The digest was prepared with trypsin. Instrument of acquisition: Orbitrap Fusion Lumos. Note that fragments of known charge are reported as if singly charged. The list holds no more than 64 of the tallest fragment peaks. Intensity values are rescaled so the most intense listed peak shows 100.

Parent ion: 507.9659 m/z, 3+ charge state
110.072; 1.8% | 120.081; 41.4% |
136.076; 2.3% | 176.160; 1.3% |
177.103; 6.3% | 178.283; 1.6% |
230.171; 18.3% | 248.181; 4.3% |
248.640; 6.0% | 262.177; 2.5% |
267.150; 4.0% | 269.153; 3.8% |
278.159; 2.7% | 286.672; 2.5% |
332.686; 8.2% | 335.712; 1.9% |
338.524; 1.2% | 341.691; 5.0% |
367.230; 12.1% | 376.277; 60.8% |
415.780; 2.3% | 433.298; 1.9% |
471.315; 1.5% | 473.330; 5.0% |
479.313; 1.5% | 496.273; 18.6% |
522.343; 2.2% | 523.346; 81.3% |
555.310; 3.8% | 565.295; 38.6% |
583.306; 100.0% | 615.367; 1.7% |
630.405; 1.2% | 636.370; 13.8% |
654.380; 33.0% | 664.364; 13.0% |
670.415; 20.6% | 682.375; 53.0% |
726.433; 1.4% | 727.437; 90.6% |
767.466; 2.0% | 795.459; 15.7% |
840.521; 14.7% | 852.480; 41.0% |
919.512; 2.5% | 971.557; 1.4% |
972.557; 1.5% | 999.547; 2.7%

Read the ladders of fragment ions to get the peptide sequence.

The neutral mass of the precursor (m/z 507.9659, 3+) is 1520.876 Da.

Starting from water plus a proton (19.018), the y series reads from the C-terminus:
y1 376.277: +357.259 = K(+229.16)
y2 523.346: +147.069 = F
y3 670.415: +147.069 = F
y4 727.437: +57.022 = G
y5 840.521: +113.084 = L/I
Whole peptide (MH+) minus the last y ion: 681.36 = a gap (residues unknown)

b ions: N-terminus first, starting mass one proton (1.007):
b1 367.230: +366.223 = H with the terminal +229.16
b2 496.273: +129.043 = E
b3 583.306: +87.033 = S
b4 682.375: +99.069 = V
b5 795.459: +113.084 = L/I
b6 852.480: +57.021 = G
b7 999.547: +147.067 = F
Final b -> MH+ less water: 504.33 = perhaps F + K(+229.16) (order unknown)

The peptide [TMT6plex]-HESVLGFFK[TMT6plex] is the match, with a theoretical mass of 1520.876 Da. Note that the steps do not separate L from I.

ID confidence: 0.99
Identified fragments: 583.306 [b3+] | 727.437 [y4+] | 523.346 [y2+] | 376.277 [y1+] | 682.375 [b4+] | 120.081 [imm F] | 852.480 [b6+] | 565.295 [b3-H2O+] | 654.380 [a4+] | 670.415 [y3+] | 496.273 [b2+] | 230.171 [tag ion] | 795.459 [b5+] | 840.521 [y5+] | 664.364 [b4-H2O+] | 367.230 [b1+] | 332.686 [b4-H2O++] | 248.640 [b2++] | 341.691 [b4++] | 555.310 [a3+] | 999.547 [b7+] | 262.177 [y2++] | 767.466 [a5+] | 335.712 [y3++] | 110.072 [imm H] | 972.557 [a7+ M+1] | 971.557 [a7+]